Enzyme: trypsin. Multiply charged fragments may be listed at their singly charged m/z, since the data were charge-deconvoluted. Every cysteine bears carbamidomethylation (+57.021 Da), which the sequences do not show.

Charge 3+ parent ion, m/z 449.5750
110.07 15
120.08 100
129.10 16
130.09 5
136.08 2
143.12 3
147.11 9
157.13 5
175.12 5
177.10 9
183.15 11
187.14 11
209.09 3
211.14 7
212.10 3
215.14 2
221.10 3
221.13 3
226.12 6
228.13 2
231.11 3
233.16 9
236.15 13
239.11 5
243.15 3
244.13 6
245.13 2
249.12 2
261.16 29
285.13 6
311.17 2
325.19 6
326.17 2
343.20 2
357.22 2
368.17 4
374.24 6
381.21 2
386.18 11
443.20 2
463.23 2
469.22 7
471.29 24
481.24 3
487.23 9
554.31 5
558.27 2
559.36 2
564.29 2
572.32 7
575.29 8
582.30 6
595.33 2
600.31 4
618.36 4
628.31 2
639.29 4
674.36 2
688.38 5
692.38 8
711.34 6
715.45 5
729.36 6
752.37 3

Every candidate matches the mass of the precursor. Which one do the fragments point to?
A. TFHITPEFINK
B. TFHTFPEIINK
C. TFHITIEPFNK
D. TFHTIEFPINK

TFHTIEFPINK (D). Matched b and y fragment ions: 6 for A, 7 for B, 5 for C and 11 for D.

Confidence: 99%
Annotated peaks:
- 120.08: imm. F
- 261.16: y2
- 471.29: y4
- 129.10: y1-H2O
- 110.07: imm. H
- 236.15: y4(2+)
- 187.14: internal TI-CO
- 386.18: b3
- 183.15: internal PI-CO
- 147.11: y1
- 487.23: b4
- 572.32: a5
- 211.14: internal PI
- 469.22: b4-H2O
- 582.30: b5-H2O
- 374.24: y3
- 729.36: b6
- 285.13: internal FH
- 244.13: y2-NH3
- 325.19: internal PIN
- 711.34: b6-H2O
- 239.11: internal HT
- 130.09: y1-NH3
- 618.36: y5
- 368.17: b3-H2O
- 600.31: b5
- 481.24: internal HTIE
- 221.13: a2
- 221.10: internal HT-H2O
- 243.15: y2-H2O
- 231.11: b2-H2O
- 215.14: internal TI
- 245.13: internal FP
- 357.22: y3-NH3
- 228.13: internal IN
- 249.12: b2